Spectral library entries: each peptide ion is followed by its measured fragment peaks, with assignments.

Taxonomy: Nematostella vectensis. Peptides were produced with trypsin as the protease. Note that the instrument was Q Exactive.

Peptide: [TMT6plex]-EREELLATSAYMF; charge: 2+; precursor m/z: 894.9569
104.05 (500) Imm-M
110.07 (93)
120.08 (185) Imm-F
136.08 (1000) Imm-Y
140.05 (83)
166.09 (101) y(1)
169.10 (65)
175.12 (92)
207.11 (80) int. AY-CO
219.11 (155)
226.59 (51)
230.17 (200) intact tag
235.11 (53) int. AY
240.13 (111)
242.11 (97)
267.12 (334) int. YM-CO
295.11 (107) int. YM
297.13 (188) y(2)
311.17 (51)
322.14 (73) int. SAY
359.21 (44) b(1)
376.28 (165)
383.75 (78)
387.20 (67)
435.23 (47)
443.75 (69)
473.33 (72)
576.39 (68)
577.82 (89)
607.83 (63)
616.35 (151)
650.86 (56)
732.90 (99)
733.40 (220)
738.39 (55) b(11)-NH3^2
746.90 (72) b(11)^2
747.40 (275)
760.51 (48)
773.39 (74) b(4)
788.43 (56)
869.45 (75) b(5)-NH3
919.43 (74)
971.57 (100) a(6)
999.56 (247) b(6)
1042.61 (66) a(7)
1054.58 (51)
1070.60 (289) b(7)
1127.62 (53)
1171.65 (281) b(8)
1171.66 (55)
1222.66 (130)
1231.69 (59)
1240.67 (463) b(9)-H2O
1241.65 (51) b(9)-NH3
1258.68 (468) b(9)
1283.71 (81)
1300.69 (45)
1301.72 (320) a(10)
1311.71 (319) b(10)-H2O
1329.71 (431) b(10)
1464.77 (96)
1465.79 (250)
1493.77 (99)
1632.76 (104)
P(correct): 99%

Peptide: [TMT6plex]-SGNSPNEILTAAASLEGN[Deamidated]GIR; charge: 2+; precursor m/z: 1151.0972
112.09 (44) Imm-R-NH3
136.08 (21)
140.05 (61)
143.12 (27)
157.11 (22) y(1)-H2O
158.09 (56) y(1)-NH3
175.12 (283) y(1)
176.16 (79)
188.16 (40)
230.17 (242) intact tag
310.19 (39)
317.20 (102) b(1)
328.20 (29) y(3)-NH3
341.15 (28) int. PNE
345.22 (1000) y(3)
345.24 (22)
374.22 (37) b(2)
376.27 (48)
391.25 (26)
414.24 (60)
442.24 (59) y(4)-H2O
458.22 (27)
460.25 (36) y(4)
460.27 (32) a(3)
488.26 (157) b(3)
500.24 (21) y(5)-NH3
517.27 (165) y(5)
547.30 (148) a(4)
557.29 (27) b(4)-H2O
562.34 (25)
575.30 (177) b(4)
759.40 (20) y(7)
786.39 (33) b(6)
846.43 (30) y(8)
887.44 (58) a(7)
915.43 (167) b(7)
917.46 (25) y(9)
988.50 (59) y(10)
1000.52 (27) a(8)
1012.03 (20)
1028.52 (138) b(8)
1059.54 (47) y(11)
1136.59 (28)
1141.60 (91) b(9)
1160.59 (68) y(12)
1242.65 (40) b(10)
1273.67 (50) y(13)
1295.68 (31) b(11)-H2O
1313.68 (38) b(11)
1384.72 (45) b(12)
1387.76 (47)
1455.76 (21) b(13)
1543.79 (24)
1726.87 (42)
1727.89 (130)
1814.92 (31)
1860.95 (21)
1939.94 (27) b(18)-NH3
1956.95 (26) b(18)
1957.96 (122)
2127.02 (24)
2144.04 (38)
2145.06 (90)
2284.17 (229)
P(correct): 99%

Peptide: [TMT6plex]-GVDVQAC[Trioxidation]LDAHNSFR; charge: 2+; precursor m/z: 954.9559
110.07 (76) Imm-H
112.09 (43) Imm-R-NH3
116.07 (30)
120.08 (33) Imm-F
140.05 (476)
158.09 (57) y(1)-NH3
164.05 (53)
168.06 (99)
175.12 (363) y(1)
176.16 (39)
182.06 (34)
188.16 (33)
209.10 (29) int. AH
230.17 (187) intact tag
252.11 (43) int. HN
266.08 (193)
284.09 (116)
287.19 (196) b(1)
289.09 (41)
305.16 (37) y(2)-NH3
307.10 (98)
322.19 (140) y(2)
325.11 (76)
343.25 (37)
346.18 (55)
358.26 (167) a(2)
386.26 (266) b(2)
409.22 (312) y(3)
429.30 (33)
469.33 (29)
489.21 (40)
500.28 (35)
501.29 (1000) b(3)
506.23 (113) y(4)-NH3
523.26 (534) y(4)
554.35 (41)
572.36 (44) a(4)
600.35 (424) b(4)
617.38 (49)
642.31 (33) y(5)-H2O
643.29 (98) y(5)-NH3
660.32 (758) y(5)
700.42 (114) a(5)
714.33 (82) y(6)-NH3
728.41 (696) b(5)
731.36 (836) y(6)
771.45 (99) a(6)
799.45 (677) b(6)
811.34 (33)
828.37 (60) y(7)-H2O
842.49 (626)
846.38 (772) y(7)
868.47 (495)
941.46 (50) y(8)-H2O
942.44 (60) y(8)-NH3
951.51 (58)
959.46 (538) y(8)
981.55 (254)
1028.49 (42)
1087.57 (31)
1096.58 (35)
1110.46 (46) y(9)
1808.91 (32)
1826.93 (121)
P(correct): 90%